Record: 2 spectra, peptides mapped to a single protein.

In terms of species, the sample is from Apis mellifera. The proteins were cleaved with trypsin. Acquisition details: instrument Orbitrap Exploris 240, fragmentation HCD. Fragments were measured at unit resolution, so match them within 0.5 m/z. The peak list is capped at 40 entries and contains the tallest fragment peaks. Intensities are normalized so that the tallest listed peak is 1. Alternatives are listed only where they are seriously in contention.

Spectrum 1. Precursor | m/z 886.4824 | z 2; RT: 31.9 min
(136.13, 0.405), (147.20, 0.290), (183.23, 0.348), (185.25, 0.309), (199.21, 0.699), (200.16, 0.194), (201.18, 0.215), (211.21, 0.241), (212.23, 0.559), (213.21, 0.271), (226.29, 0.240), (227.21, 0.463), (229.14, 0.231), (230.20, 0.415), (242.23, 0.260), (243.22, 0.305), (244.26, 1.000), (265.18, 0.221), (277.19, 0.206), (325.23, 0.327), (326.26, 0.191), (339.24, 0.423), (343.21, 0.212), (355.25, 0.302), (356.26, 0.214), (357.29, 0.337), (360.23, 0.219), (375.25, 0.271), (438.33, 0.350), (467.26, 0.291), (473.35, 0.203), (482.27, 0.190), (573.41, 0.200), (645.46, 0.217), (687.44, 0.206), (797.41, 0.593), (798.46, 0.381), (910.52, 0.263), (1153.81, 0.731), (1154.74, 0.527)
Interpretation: LLQTYPLQQGGTDIPK, 0.99
Peaks accounted for:
136.13: immonium Y
147.20: y1
199.21: a2
226.29: y2-H2O
227.21: b2
244.26: y2
339.24: y3-H2O
355.25: b3
357.29: y3
438.33: b4-H2O
573.41: y5
687.44: y7
1153.81: y11
1154.74: y11 isotope

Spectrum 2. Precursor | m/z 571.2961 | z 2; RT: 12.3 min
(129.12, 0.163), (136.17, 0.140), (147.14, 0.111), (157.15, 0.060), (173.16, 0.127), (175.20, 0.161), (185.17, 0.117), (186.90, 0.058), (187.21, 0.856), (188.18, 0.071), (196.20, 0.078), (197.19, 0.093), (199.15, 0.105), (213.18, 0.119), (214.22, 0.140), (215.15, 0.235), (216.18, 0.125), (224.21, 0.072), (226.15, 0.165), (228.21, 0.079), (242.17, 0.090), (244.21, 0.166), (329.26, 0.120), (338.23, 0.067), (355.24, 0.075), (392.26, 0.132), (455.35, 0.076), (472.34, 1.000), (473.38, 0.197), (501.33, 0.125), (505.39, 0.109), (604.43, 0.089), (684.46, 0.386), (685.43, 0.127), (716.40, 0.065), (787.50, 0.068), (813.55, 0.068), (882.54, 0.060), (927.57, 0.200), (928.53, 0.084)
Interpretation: TLNEPDPTVR, 0.99
Peaks accounted for:
157.15: y1-H2O
175.20: y1
187.21: a2
197.19: b2-H2O
215.15: b2
329.26: b3
455.35: y4-NH3
472.34: y4
473.38: y4 isotope
684.46: y6
685.43: y6 isotope
813.55: y7
927.57: y8
928.53: y8 isotope

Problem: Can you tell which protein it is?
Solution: Protein mini spindles isoform X1 (LOC409359, A0A7M7R580).